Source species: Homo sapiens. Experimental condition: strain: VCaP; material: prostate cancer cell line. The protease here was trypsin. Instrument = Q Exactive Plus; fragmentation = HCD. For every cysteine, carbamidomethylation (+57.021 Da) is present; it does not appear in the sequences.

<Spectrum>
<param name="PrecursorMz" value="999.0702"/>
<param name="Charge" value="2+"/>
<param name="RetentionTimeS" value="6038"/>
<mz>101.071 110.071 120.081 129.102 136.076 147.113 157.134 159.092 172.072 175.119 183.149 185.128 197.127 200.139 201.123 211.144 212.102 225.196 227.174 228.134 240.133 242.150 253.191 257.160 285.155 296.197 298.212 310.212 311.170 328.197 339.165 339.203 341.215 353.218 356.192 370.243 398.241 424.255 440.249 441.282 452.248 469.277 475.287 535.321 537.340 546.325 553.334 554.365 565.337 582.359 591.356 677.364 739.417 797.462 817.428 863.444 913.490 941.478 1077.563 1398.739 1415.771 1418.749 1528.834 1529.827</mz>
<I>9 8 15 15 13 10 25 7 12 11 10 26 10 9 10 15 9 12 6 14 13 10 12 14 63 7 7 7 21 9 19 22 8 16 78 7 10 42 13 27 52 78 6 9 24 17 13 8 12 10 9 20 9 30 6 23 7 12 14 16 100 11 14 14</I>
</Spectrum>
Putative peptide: AIGNIIPLQTLWMANTIK, secure
Mods: none; Theoretical neutral mass: 1996.1180 Da; Mass error: +4.0 ppm; Explained intensity: 67%; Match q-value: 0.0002; Protein match: Methionyl-tRNA formyltransferase, mitochondrial (MTFMT, Q96DP5); Protein positions: 267-284; Taxon: Homo sapiens; Observed mass: 1996.126 Da; Order taken from the database: A1-I2, P7-L11, N15-I17
Fragment annotation:
  101.07 imm Q
  129.10 y1-H2O
  147.11 y1
  157.13 a2
  159.09 imm W
  172.07 GN internal
  183.15 IP-CO internal
  185.13 b2
  200.14 NI-CO internal
  211.14 IP internal
  227.17 II internal
  228.13 NI internal
  242.15 b3
  285.16 IGN internal
  328.20 a4
  339.17 b4-NH3
  339.20 PLQ internal
  341.22 NII internal
  356.19 b4
  398.24 IGNI internal
  440.25 PLQT internal
  441.28 a5
  452.25 b5-NH3
  469.28 b5
  475.29 y4
  546.33 y5
  553.33 PLQTL internal
  554.37 a6
  565.34 b6-NH3
  582.36 b6
  677.36 y6
  739.42 PLQTLW internal
  863.44 y7
  1398.74 y12-NH3
  1415.77 y12